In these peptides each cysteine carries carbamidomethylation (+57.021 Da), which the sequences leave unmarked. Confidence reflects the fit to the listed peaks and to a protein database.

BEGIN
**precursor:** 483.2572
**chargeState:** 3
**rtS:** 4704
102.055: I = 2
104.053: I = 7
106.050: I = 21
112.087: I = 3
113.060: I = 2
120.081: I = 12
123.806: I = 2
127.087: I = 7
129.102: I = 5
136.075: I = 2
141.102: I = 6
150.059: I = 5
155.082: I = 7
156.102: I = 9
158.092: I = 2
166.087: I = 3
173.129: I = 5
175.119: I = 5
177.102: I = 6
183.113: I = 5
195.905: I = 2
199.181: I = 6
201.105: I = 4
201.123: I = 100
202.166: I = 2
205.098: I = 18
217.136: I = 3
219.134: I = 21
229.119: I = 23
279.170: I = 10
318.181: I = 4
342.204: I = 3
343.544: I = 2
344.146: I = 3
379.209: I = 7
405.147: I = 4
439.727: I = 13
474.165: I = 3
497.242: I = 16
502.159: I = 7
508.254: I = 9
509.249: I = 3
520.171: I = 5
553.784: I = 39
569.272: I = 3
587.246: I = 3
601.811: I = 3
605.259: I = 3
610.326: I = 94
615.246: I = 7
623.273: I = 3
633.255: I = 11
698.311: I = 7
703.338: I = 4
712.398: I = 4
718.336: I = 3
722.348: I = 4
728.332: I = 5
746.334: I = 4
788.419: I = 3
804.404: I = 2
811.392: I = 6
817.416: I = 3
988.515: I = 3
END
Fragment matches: {"175.12": "y1", "379.21": "y3", "508.25": "y4", "623.27": "y5", "722.35": "y6", "439.73": "y7++", "497.24": "y8++", "553.78": "y9++", "610.33": "y10++", "229.12": "b2", "342.20": "b3", "158.09": "y1-NH3", "601.81": "y10-NH3++", "201.12": "a2", "177.10": "int. FG-CO", "205.10": "int. FG", "344.15": "int. VDE", "102.06": "imm(E)", "112.09": "imm(R-NH3)", "120.08": "imm(F)"}
Best candidate: DILLDRVDEFGR
Certainty: firm, 99%
Next best: none found
Error: +2.1 ppm
Explained intensity: 61%
Backbone bonds with an ion: 9 of 11
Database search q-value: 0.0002
From protein: SART-1 family protein DOT2 (AXG93_4776s1070, A0A176VUA6)
Taxon: Marchantia polymorpha
Residues whose order the peaks leave open: D1-I2, F10-G11

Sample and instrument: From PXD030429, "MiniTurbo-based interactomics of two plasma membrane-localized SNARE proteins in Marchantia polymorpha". Sample: Marchantia polymorpha. The digestion used trypsin. Mass spectrometer: Q Exactive. Fragmentation method: HCD.